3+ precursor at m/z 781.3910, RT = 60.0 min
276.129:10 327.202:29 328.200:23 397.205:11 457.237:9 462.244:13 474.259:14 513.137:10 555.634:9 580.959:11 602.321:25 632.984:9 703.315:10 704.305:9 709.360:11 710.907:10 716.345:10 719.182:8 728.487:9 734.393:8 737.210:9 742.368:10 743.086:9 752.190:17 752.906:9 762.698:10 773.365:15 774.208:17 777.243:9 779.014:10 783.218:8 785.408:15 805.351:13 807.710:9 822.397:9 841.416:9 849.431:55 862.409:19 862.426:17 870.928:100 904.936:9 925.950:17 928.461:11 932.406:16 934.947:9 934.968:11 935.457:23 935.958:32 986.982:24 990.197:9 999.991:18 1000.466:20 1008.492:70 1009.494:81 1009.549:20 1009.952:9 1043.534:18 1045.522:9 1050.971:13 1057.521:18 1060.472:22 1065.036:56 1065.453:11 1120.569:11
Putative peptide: NVIFQPVAELK(carb)QQTDFEHR (unlikely)
Marked peaks:
327.202 → b3
397.205 → int(PVAE)
457.237 → b4-NH3
474.259 → b4
602.321 → b5
703.315 → y5
822.397 → y13++
862.426 → y14-NH3++
870.928 → y14++
925.950 → y15-H2O++
932.406 → y7
934.968 → y15++
999.991 → y16-NH3++
1008.492 → y16++
1060.472 → y8
1065.036 → y17++

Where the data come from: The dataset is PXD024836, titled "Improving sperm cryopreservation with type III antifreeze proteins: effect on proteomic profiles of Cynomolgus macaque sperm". Conditions of this sample: organism: Macaca fascicularis; material: sperm. Protein digestion was performed with trypsin. MS used: timsTOF Pro.